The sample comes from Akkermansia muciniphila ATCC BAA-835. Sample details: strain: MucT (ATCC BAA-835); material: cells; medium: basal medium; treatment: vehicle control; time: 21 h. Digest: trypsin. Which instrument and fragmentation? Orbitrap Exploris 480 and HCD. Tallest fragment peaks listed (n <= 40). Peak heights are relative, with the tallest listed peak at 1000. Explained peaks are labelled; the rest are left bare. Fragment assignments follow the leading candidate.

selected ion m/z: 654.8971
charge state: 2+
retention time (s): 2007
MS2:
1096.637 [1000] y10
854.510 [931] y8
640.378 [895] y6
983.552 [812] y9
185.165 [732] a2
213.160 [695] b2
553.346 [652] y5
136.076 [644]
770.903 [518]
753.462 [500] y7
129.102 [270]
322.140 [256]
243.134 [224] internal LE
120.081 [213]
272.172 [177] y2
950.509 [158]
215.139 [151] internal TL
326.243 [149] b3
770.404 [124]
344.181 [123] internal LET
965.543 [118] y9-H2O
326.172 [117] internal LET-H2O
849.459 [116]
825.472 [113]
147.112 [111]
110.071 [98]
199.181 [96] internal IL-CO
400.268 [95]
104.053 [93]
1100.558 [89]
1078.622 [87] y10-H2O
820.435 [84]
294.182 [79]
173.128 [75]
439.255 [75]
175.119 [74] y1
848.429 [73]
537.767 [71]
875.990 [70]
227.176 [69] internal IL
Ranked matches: {"VILETLSPLAPR": "high, 99%"}
Theoretical neutral mass: 1307.7813 Da
Precursor mass error: -1.3 ppm
Cleavages seen: 8 of 11
From protein: Uncharacterized protein (Amuc_1219, B2URF9)
Residues: 172-183
Protein's organism: Akkermansia muciniphila
Observed mass: 1307.780 Da
Order taken from the database: V1-I2, P8-A10